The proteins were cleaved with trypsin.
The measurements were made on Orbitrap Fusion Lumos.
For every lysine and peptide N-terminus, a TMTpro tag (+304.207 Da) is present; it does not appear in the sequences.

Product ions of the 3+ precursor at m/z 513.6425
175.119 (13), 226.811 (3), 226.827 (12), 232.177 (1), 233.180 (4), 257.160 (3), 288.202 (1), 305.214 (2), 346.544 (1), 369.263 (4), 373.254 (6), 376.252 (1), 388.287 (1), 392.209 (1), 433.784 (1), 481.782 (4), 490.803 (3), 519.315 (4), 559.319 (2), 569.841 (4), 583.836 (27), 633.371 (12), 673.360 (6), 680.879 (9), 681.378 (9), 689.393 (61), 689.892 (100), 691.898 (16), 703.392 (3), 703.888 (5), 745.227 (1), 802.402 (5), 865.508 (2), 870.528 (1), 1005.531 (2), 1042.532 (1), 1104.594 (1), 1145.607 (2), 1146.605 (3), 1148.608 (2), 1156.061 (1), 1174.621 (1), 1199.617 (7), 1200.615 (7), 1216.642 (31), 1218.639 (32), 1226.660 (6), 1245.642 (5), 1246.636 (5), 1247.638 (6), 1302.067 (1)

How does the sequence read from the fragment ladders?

The 3+ precursor at m/z 513.6425 corresponds to a neutral mass of 1537.906 Da.

y ions in order from the C-terminus, measured from water plus a proton (19.018):
y1 175.119: +156.101 = R
y3 373.254: +198.135 = maybe V + V
y ion 559.319: +186.065 = a gap that may be W, or A + D, or E + G (this step gives no order)
y ion 673.360: +114.041 = N
y ion 802.402: +129.042 = E
Step from the last y ion to MH+: 736.51 = K(+304.21) with the terminal +304.21

Partial sequence: KEN(186.065 Da)(198.135 Da)R.

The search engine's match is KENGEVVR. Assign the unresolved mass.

186.065: GE, 186.064 by calculation
198.135: VV, 198.137 by calculation
Peptide mass: 1537.907 Da (calculated).

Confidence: 99%
Labelled peaks:
175.12 → y(1)
257.16 → y(2)-17
305.21 → whole tag
369.26 → b(1)(2+)
373.25 → y(3)
433.78 → b(2)(2+)
490.80 → b(3)(2+)
519.32 → b(4)(2+)
559.32 → y(5)
583.84 → b(5)(2+)
633.37 → b(6)(2+)
673.36 → y(6)
802.40 → y(7)